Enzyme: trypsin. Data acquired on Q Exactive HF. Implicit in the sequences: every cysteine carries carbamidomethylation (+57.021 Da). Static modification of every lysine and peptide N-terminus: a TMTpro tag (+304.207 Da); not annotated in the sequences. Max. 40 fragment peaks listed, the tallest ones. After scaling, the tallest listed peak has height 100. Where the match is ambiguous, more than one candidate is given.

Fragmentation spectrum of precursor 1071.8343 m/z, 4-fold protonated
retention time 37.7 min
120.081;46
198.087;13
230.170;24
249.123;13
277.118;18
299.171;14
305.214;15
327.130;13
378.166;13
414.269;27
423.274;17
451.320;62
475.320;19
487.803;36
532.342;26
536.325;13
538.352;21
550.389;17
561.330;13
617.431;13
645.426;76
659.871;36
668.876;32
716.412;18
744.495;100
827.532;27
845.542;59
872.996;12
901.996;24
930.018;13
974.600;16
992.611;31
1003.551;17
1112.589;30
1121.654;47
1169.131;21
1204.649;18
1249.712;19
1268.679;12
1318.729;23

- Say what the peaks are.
  F immonium 120.08
TF internal 249.12
FE internal 277.12
AVQ internal 299.17
intact tag 305.21
TFE internal 378.17
y1 451.32
b2 475.32
b3 532.34
y6^2 536.33
y2 550.39
a4 617.43
b4 645.43
b5 744.50
b6-18 827.53
b6 845.54
y12^2 873.00
y13^2 930.02
b7-18 974.60
b7 992.61
y14^2 1003.55
y16^2 1112.59
b8 1121.65
y17^2 1169.13
y18^2 1204.65
b9 1249.71
y19^2 1268.68
b10-18 1318.73

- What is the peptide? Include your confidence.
  GIGIVTFEQSIEAVQAISMFNGQLLFDRPMHVK [99%]